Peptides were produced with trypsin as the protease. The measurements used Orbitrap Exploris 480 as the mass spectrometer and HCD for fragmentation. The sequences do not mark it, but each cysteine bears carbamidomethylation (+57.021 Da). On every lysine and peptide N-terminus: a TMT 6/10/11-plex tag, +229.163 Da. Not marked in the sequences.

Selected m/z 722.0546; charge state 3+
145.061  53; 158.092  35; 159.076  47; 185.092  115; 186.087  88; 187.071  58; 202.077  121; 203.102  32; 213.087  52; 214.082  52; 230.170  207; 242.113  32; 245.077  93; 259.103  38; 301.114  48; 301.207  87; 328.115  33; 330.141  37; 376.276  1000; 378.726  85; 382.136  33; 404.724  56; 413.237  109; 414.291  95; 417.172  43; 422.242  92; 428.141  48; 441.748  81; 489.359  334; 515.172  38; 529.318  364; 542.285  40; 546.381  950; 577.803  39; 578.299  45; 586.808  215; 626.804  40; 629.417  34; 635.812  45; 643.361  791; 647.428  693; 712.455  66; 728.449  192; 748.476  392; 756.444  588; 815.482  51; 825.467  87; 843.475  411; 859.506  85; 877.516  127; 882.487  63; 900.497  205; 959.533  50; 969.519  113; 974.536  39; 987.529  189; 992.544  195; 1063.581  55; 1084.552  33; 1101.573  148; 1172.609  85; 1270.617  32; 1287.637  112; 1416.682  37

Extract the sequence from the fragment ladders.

Since the precursor at m/z 722.0546 has charge 3+, its neutral mass is 2163.142 Da.

The y ladder begins at 19.018 (water plus a proton) and is read from the C-terminus:
y1 376.276: +357.258 = K(+229.16)
y2 489.359: +113.083 = L/I
y3 546.381: +57.022 = G
y4 647.428: +101.047 = T
y5 748.476: +101.048 = T
y6 877.516: +129.040 = E
y7 992.544: +115.028 = D
y8 1063.581: +71.037 = A
From the last y ion up to MH+: 1100.57 = a gap (residues unknown)

Stepping through the b ions from the N-terminus, beginning from a proton (1.007):
b1 301.207: +300.200 = A with the terminal +229.16
b2 414.291: +113.084 = L/I
b3 529.318: +115.027 = D
b4 643.361: +114.043 = N
b5 756.444: +113.083 = L/I
b6 843.475: +87.031 = S
b7 900.497: +57.022 = G
b8 987.529: +87.032 = S
b9 1101.573: +114.044 = N
b10 1172.609: +71.036 = A
b11 1287.637: +115.028 = D
b12 1416.682: +129.045 = E

We match the spectrum to ALDNLSGSNADETTGIK, calculated mass 2163.142 Da. The masses do not tell L from I, so that choice is not read from the ladders.

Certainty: confident, 99%
Assignments: int. SG = 145.06, int. NA-28 = 158.09, int. TG = 159.08, int. TT-18 = 185.09, int. NA = 186.09, int. AD = 187.07, int. TT = 203.10, cleaved tag = 230.17, int. DE = 245.08, int. GSN = 259.10, int. NAD = 301.11, b1 = 301.21, int. GSNA = 330.14, y1 = 376.28, b2 = 414.29, y2 = 489.36, b3 = 529.32, y3 = 546.38, y4-18 = 629.42, b4 = 643.36, y4 = 647.43, a5 = 728.45, y5 = 748.48, b5 = 756.44, a6 = 815.48, b6-18 = 825.47, b6 = 843.48, y6-18 = 859.51, y6 = 877.52, b7-18 = 882.49, b7 = 900.50, a8 = 959.53, b8-18 = 969.52, y7-18 = 974.54, b8 = 987.53, y7 = 992.54, y8 = 1063.58, b9-17 = 1084.55, b9 = 1101.57, b10 = 1172.61, b11-17 = 1270.62, b11 = 1287.64, b12 = 1416.68